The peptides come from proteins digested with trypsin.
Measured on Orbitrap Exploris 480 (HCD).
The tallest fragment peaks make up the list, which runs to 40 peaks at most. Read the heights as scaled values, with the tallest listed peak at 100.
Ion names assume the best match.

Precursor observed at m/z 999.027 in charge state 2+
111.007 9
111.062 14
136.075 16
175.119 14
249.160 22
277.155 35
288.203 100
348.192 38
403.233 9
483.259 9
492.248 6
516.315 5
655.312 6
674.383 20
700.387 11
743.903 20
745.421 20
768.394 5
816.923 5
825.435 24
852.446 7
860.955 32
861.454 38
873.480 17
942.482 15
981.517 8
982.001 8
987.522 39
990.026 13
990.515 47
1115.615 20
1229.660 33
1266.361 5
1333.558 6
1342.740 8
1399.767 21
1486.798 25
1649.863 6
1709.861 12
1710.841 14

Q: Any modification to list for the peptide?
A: No reportable modification.

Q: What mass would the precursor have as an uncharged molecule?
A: The m/z less the proton mass (1.00728), all multiplied by 2, is 1996.039 Da.

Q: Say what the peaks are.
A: 175.12 is y1 +R, 288.20 is y2 +L, 403.23 is y3 +D, 516.32 is y4 +L, 674.38 is y6 +GT, 745.42 is y7 +A, 873.48 is y8 +Q, 987.52 is y9 +N, 1115.62 is y10 +K, 1229.66 is y11 +N, 1342.74 is y12 +L, 1399.77 is y13 +G, 700.39 is y13^2+, 1486.80 is y14 +S, 743.90 is y14^2+, 1649.86 is y15 +Y, 825.44 is y15^2+, 860.96 is y16^2+ +A, 942.48 is y17^2+ +Y, 277.16 is b2 +LY, 348.19 is b3 +A, 655.31 is b6 +YSG, 768.39 is b7 +L, 1709.86 is b16, 816.92 is y15-NH3^2+, 852.45 is y16-NH3^2+, 249.16 is a2, 990.03 is parent-H2O^2+, 990.52 is parent-NH3^2+, 136.08 is immonium Y, 861.45 is y16^2+ isotope

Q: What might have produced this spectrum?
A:
- LYAYSGLNKNQAGTLDLR, probability 0.99

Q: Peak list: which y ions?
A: y1, y2, y3, y4, y6, y7, y8, y9, y10, y11, y12, y13, y14, y15, y16 and y17.

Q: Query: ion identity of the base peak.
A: The m/z 288.203 peak is y2, meaning the last 2 residues (LR), charge 1+.